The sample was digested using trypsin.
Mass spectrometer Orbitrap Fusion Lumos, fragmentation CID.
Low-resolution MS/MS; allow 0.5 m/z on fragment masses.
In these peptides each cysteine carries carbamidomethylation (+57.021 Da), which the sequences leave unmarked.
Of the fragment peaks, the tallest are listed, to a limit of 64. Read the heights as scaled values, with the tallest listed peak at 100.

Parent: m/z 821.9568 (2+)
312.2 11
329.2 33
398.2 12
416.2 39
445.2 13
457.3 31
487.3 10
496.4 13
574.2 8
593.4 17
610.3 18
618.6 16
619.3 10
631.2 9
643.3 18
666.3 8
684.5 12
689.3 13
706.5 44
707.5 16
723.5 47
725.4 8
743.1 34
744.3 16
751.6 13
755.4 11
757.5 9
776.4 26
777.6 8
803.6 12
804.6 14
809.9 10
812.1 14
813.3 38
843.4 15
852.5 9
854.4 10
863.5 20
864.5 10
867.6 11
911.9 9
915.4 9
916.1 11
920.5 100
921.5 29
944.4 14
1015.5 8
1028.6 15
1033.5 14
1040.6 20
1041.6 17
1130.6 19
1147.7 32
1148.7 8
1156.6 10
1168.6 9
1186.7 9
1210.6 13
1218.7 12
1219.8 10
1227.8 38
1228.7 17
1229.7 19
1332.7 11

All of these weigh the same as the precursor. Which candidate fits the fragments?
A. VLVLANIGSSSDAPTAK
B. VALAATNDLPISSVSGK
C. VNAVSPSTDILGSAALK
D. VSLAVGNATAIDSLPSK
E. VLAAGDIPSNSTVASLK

Result: A, VLVLANIGSSSDAPTAK. Compare the matched b and y ions: 19 for A, 0 for B, 0 for C, 1 for D and 1 for E.

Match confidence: confident
Explained peaks: y4 (416.2) | y5 (487.3) | y7 (689.3) | y8 (776.4) | y9 (863.5) | y10 (920.5) | y11 (1033.5) | y12 (1147.7) | y12(2+) (574.2) | y13 (1218.7) | y14(2+) (666.3) | b3 (312.2) | b5 (496.4) | b7 (723.5) | b9 (867.6) | b12 (1156.6) | b13 (1227.8) | y11-H2O (1015.5) | b6-NH3 (593.4) | b7-NH3 (706.5) | b13-NH3 (1210.6) | parent-H2O(2+) (813.3) | b7-NH3 iso1 (707.5) | y8 iso1 (777.6) | y9 iso1 (864.5) | y10 iso1 (921.5) | y12 iso1 (1148.7) | y13 iso1 (1219.8) | b13 iso1 (1228.7)